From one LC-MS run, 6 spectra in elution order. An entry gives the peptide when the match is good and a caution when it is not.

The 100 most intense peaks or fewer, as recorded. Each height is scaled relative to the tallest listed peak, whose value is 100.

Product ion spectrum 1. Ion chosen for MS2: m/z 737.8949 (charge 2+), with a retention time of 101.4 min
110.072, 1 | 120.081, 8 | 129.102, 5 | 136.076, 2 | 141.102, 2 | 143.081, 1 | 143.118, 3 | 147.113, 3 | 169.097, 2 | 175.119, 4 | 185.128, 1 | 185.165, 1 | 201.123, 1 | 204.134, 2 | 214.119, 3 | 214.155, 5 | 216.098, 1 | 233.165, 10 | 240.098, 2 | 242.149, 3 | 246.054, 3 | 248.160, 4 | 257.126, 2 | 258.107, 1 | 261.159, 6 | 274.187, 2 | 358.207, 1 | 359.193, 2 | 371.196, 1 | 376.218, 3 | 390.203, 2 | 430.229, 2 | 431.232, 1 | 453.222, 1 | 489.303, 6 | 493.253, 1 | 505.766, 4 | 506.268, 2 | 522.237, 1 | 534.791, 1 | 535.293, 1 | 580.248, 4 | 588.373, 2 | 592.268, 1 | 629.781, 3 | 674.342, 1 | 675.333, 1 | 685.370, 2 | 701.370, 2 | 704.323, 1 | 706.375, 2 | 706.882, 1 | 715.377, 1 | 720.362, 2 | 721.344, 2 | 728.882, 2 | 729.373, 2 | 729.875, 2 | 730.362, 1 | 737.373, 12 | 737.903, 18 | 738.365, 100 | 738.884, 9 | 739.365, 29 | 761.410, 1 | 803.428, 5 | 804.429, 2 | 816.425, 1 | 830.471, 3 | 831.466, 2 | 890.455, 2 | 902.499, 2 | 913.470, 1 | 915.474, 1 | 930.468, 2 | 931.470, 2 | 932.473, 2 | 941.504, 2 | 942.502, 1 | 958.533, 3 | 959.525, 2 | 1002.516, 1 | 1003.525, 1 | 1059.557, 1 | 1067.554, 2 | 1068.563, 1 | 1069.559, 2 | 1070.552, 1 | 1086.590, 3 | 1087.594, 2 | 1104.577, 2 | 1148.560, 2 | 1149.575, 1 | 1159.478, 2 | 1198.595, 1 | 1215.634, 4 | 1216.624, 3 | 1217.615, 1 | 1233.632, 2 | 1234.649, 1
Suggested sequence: [Carbamidomethyl]-AIETLEHQLAHR - 0.75 / none of these - 0.25
Annotation: 110.072 immonium H; 175.119 y1; 214.155 a2; 242.149 b2; 371.196 b3; 728.882 precursor-H2O^2; 729.373 precursor-NH3^2; 729.875 precursor-NH3^2 13C; 761.410 y6; 890.455 y7; 1003.525 y8; 1086.590 y9-H2O; 1087.594 y9-H2O 13C; 1104.577 y9; 1215.634 y10-H2O; 1233.632 y10

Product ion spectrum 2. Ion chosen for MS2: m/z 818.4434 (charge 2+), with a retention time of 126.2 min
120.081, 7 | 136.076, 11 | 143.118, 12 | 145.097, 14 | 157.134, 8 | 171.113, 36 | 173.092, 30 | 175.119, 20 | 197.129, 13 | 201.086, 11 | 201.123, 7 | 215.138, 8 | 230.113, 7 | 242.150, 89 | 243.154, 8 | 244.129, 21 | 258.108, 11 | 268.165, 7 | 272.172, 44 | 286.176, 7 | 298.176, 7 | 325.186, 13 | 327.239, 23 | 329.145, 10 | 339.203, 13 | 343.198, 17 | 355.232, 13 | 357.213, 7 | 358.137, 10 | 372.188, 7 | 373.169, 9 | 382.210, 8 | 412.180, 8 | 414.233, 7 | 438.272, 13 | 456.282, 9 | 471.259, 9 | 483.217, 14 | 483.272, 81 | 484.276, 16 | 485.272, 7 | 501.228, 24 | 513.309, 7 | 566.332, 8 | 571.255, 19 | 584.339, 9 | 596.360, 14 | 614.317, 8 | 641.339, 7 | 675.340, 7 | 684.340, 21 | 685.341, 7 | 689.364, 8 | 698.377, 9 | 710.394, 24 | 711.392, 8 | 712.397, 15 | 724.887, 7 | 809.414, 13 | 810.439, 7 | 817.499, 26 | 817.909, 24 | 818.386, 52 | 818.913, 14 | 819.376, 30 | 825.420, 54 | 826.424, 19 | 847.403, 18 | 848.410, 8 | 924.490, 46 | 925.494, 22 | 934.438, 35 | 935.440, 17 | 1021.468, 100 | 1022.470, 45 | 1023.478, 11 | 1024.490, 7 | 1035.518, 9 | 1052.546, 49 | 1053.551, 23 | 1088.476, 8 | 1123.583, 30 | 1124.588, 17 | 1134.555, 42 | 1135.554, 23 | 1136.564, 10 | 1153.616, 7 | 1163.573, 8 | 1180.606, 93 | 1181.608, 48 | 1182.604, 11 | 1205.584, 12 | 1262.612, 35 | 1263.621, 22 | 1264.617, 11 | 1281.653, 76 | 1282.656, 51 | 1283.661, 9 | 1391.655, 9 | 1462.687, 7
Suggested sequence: VAALTGAQVN[Deamidated]NLPNPR - 0.95
Order not shown by the fragments: V1-A2, N11-L12, P13-N14
Annotation: 143.118 a2; 171.113 b2; 175.119 y1; 197.129 int LT-H2O; 215.138 int LT; 230.113 int TGA; 242.150 b3; 243.154 b3 13C; 268.165 int ALT-H2O; 272.172 y2; 286.176 int ALT; 325.186 int NLP; 327.239 a4; 329.145 int VN[Deamidated]N; 343.198 int ALTG; 355.232 b4; 357.213 int AALT; 438.272 b5-H2O; 456.282 b5; 483.272 y4; 484.276 y4 13C; 566.332 b7-H2O; 584.339 b7; 689.364 y13-NH3^2; 710.394 y6; 711.392 y6 13C; 712.397 b8; 825.420 y7; 826.424 y7 13C; 924.490 y8; 925.494 y8 13C; 1035.518 y9-NH3; 1052.546 y9; 1053.551 y9 13C; 1123.583 y10; 1124.588 y10 13C; 1153.616 b12; 1163.573 y11-NH3; 1180.606 y11; 1181.608 y11 13C; 1182.604 y11 13C2; 1281.653 y12; 1282.656 y12 13C; 1283.661 y12 13C2

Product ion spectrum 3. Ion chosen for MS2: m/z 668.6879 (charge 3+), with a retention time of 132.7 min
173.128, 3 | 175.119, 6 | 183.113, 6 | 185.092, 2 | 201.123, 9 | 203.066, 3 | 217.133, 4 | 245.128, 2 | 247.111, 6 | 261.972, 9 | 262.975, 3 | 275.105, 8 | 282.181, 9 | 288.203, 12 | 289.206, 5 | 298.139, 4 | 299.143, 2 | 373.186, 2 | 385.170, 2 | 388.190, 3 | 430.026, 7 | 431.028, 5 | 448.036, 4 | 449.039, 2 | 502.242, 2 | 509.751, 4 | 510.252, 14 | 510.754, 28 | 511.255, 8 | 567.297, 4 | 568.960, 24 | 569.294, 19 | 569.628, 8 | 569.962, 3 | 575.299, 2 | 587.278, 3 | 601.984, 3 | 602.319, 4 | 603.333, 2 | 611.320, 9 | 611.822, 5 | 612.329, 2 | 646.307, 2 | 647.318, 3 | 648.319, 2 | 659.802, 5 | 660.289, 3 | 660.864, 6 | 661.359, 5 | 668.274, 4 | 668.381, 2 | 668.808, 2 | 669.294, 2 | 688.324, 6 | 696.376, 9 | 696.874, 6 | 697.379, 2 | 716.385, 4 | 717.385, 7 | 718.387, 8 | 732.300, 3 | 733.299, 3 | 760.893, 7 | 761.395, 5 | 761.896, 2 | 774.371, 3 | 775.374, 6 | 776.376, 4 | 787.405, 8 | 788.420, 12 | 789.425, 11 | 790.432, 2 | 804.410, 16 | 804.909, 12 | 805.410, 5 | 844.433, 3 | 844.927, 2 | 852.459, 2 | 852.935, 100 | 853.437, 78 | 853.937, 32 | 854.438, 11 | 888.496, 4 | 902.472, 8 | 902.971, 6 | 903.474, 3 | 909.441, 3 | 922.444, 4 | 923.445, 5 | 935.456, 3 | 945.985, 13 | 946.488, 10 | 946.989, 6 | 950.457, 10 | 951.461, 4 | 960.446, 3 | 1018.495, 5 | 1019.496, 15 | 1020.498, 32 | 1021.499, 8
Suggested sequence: ISVPSQ[Deamidated]AVGVRPSASFTSGR - 0.99
Order not shown by the fragments: A7-V8, G9-R11, P12-G19
Annotation: 173.128 a2; 175.119 y1; 183.113 b2-H2O; 201.123 b2; 282.181 b3-H2O; 385.170 int PSQ[Deamidated]A; 568.960 y17^3; 569.294 y17^3 13C; 569.628 y17^3 13C2; 569.962 y17^3 13C3; 601.984 y18^3; 602.319 y18^3 13C; 611.320 y12^2; 611.822 y12^2 13C; 612.329 y12^2 13C2; 696.376 y14^2; 696.874 y14^2 13C; 697.379 y14^2 13C2; 760.893 y15^2; 761.395 y15^2 13C; 761.896 y15^2 13C2; 804.410 y16^2; 804.909 y16^2 13C; 805.410 y16^2 13C2; 852.935 y17^2; 853.437 y17^2 13C; 853.937 y17^2 13C2; 854.438 y17^2 13C3; 902.472 y18^2; 902.971 y18^2 13C; 903.474 y18^2 13C2; 909.441 y9; 945.985 y19^2; 946.488 y19^2 13C; 946.989 y19^2 13C2

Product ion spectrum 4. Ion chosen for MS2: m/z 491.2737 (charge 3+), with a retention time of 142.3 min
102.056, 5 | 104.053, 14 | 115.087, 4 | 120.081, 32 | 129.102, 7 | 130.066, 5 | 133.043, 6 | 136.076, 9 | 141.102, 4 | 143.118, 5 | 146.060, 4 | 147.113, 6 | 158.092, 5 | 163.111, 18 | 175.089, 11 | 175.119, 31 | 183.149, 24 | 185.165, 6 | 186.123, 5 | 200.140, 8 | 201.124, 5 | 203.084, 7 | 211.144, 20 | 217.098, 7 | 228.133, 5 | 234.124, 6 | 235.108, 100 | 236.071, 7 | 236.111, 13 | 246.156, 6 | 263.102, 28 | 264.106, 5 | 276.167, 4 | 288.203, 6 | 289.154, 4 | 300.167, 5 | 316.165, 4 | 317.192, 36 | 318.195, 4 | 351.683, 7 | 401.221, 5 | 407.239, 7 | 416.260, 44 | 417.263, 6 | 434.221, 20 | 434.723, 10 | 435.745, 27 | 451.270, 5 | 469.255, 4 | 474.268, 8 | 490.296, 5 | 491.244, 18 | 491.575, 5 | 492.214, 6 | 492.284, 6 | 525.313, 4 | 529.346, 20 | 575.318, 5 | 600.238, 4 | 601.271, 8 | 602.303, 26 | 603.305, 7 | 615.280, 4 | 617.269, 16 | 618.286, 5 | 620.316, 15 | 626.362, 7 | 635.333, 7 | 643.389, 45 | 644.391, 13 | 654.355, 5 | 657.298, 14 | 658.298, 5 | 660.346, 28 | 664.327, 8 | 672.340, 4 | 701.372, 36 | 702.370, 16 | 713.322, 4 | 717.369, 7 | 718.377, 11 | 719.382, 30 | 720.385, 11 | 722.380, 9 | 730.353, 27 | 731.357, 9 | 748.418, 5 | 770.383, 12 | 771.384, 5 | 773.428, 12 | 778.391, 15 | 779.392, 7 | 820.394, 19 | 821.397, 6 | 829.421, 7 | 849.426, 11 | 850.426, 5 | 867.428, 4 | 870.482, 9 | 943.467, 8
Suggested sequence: [Carbamidomethyl]-MNKADLVNLVAAR - 0.45 / MNK[Carbamidomethyl]ADLVNLVAAR - 0.15 / MNKAD[Carbamidomethyl]LVNLVAAR - 0.10 / none of these - 0.30
Annotation for the first candidate: 104.053 immonium M; 158.092 y1-NH3; 175.119 y1; 246.156 y2; 300.167 y3-NH3; 317.192 y3; 318.195 y3 13C; 416.260 y4; 417.263 y4 13C; 529.346 y5; 600.238 b5-NH3; 617.269 b5; 626.362 y6-NH3; 643.389 y6; 644.391 y6 13C; 713.322 b6-NH3; 730.353 b6; 731.357 b6 13C; 829.421 b7; 943.467 b8

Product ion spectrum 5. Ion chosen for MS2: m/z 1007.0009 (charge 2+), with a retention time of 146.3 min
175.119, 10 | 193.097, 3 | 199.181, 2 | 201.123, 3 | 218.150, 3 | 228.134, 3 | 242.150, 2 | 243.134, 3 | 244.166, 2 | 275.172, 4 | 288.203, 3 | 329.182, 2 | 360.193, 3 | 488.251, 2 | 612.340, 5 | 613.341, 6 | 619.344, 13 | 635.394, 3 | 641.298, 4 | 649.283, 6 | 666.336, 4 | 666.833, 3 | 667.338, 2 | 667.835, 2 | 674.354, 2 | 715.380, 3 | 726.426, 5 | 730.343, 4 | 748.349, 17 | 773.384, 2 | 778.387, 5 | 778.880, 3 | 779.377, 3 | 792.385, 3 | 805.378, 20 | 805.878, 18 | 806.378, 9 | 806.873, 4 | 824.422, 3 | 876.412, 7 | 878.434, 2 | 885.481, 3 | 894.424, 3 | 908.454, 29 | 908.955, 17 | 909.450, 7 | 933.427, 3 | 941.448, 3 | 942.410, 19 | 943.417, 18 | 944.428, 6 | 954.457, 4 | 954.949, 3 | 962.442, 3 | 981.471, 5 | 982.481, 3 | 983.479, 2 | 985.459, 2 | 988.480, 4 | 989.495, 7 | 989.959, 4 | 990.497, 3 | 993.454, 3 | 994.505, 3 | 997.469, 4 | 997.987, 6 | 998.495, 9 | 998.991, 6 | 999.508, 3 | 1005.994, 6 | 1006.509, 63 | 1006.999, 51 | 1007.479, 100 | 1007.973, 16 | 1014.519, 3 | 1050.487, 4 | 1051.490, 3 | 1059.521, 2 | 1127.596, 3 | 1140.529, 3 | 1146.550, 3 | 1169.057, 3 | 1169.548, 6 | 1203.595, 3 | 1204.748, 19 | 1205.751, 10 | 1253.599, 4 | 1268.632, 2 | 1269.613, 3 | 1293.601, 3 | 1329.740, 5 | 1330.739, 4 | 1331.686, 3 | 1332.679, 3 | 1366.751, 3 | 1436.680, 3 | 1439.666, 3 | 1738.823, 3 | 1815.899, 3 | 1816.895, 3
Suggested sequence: LLEESTHSGE[Carbamidomethyl]IWNLEAK - 0.20 / LLEESTHSGEIWNLE[Carbamidomethyl]AK - 0.10 / LLEESTHSGEIWNLEAK[Carbamidomethyl] - 0.05 / none of these - 0.65
Annotation for the first candidate: 199.181 a2; 201.123 y2-NH3; 218.150 y2; 329.182 y3-H2O; 792.385 b7-H2O; 941.448 y16-H2O^2; 954.457 b9; 997.987 precursor-H2O^2; 998.495 precursor-NH3^2; 998.991 precursor-NH3^2 13C; 1006.999 precursor^2; 1140.529 b10; 1203.595 y10; 1253.599 b11; 1439.666 b12

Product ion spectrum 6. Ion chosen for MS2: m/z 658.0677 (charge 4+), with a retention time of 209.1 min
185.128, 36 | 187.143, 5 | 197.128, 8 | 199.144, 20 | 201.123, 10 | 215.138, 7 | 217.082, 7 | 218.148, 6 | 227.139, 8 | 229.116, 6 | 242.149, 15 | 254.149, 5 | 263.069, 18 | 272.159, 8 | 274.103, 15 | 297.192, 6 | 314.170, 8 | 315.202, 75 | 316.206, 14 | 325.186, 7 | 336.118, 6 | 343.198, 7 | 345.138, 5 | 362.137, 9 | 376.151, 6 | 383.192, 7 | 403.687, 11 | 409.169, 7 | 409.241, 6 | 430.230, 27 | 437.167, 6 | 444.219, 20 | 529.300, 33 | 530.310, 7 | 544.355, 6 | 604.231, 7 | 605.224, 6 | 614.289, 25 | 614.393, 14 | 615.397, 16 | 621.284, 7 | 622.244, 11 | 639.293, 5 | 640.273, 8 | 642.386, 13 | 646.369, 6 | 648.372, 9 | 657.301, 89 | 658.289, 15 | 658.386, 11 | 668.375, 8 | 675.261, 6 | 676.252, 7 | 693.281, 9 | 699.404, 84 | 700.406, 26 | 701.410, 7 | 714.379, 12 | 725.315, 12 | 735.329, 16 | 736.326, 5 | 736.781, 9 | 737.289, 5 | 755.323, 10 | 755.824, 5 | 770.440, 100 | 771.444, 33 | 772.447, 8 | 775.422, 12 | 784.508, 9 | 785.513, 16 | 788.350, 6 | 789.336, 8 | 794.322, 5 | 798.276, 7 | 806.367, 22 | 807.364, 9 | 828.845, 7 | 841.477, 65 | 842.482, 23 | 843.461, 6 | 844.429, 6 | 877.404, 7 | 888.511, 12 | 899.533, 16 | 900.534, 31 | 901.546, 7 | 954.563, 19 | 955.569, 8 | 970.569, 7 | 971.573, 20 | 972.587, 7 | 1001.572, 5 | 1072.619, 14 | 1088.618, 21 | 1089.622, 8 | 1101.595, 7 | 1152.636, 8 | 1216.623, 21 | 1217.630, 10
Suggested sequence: AISEGYNAATGDYVDM[Oxidation]LAAGIVDPAK via the M+1 peak - 0.99
Order not shown by the fragments: A1-I2, E4-Y6, T10-V14, A25-K26
Annotation: 185.128 b2; 201.123 y2-NH3; 217.082 int SE; 218.148 y2; 242.149 int AGI; 254.149 b3-H2O; 263.069 int DM[Oxidation]; 272.159 b3; 274.103 int SEG; 297.192 y3-H2O; 315.202 y3; 316.206 y3 13C; 336.118 int GDY; 345.138 int ATGD; 362.137 int VDM[Oxidation]; 376.151 int DM[Oxidation]L; 383.192 b4-H2O; 430.230 y4; 437.167 int SEGY; 529.300 y5; 621.284 b6; 642.386 y6; 699.404 y7; 700.406 y7 13C; 701.410 y7 13C2; 735.329 b7; 736.326 b7 13C; 770.440 y8; 771.444 y8 13C; 772.447 y8 13C2; 788.350 b8-H2O; 789.336 b8-NH3; 806.367 b8; 807.364 b8 13C; 841.477 y9; 842.482 y9 13C; 877.404 b9; 954.563 y10; 955.569 y10 13C; 1101.595 y11; 1216.623 y12; 1217.630 y12 13C

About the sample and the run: Recorded for this sample: organism: Synechococcus; treatment: uninfected. Enzymatic digestion was performed using trypsin. Fragment spectra were generated by HCD and measured on Q Exactive.